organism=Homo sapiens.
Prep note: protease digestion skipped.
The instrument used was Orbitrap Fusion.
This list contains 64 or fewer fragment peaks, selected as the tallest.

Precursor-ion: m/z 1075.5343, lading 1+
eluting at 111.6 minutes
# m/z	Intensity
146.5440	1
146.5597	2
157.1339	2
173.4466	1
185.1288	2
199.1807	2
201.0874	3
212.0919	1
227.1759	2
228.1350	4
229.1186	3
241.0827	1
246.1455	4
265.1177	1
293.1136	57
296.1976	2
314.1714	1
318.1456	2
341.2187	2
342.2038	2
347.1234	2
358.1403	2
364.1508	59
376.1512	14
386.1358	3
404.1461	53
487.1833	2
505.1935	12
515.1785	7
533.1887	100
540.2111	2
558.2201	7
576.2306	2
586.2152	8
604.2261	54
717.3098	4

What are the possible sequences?
#1 (pyro)-QEYEALLNI (99%)

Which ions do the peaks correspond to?
157.1339 -> internal AL-CO | 185.1288 -> internal AL | 199.1807 -> internal LL-CO | 201.0874 -> internal EA | 227.1759 -> internal LL | 228.1350 -> y(2)-H2O | 241.0827 -> b(2) | 246.1455 -> y(2) | 265.1177 -> internal EY-CO | 293.1136 -> internal EY | 314.1714 -> internal EAL | 341.2187 -> y(3)-H2O | 364.1508 -> internal YEA | 376.1512 -> a(3) | 404.1461 -> b(3) | 505.1935 -> a(4) | 515.1785 -> b(4)-H2O | 533.1887 -> b(4) | 576.2306 -> a(5) | 586.2152 -> b(5)-H2O | 604.2261 -> b(5) | 717.3098 -> b(6)

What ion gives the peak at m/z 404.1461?
That's b(3) at m/z 404.1461, in other words the first 3 residues (QEY), charge 1+.